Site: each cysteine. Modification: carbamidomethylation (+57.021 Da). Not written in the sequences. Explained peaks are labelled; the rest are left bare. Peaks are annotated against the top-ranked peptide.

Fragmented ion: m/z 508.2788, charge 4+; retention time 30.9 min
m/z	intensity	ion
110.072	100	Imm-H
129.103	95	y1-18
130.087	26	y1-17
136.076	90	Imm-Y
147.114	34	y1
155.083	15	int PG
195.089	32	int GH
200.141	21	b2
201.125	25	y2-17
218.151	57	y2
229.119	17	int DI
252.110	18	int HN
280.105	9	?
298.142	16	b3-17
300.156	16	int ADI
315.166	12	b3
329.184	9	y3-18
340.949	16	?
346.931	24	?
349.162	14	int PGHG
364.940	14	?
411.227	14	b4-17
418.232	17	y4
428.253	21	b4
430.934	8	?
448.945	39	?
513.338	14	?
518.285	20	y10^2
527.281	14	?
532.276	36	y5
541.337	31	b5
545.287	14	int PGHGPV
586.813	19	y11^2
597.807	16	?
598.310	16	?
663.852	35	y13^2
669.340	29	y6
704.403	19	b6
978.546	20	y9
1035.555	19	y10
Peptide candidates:
- KADIIYPGHGPVIHNAEAK, 0.99
Monoisotopic mass: 2029.0745 Da
Matched intensity: 84%
From protein: Endoribonuclease LACTB2 (LACTB2, Q53H82)
Location: 191-209
Neutral mass: 2029.086 Da

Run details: Sample source (organism): Homo sapiens. Fragmentation by HCD.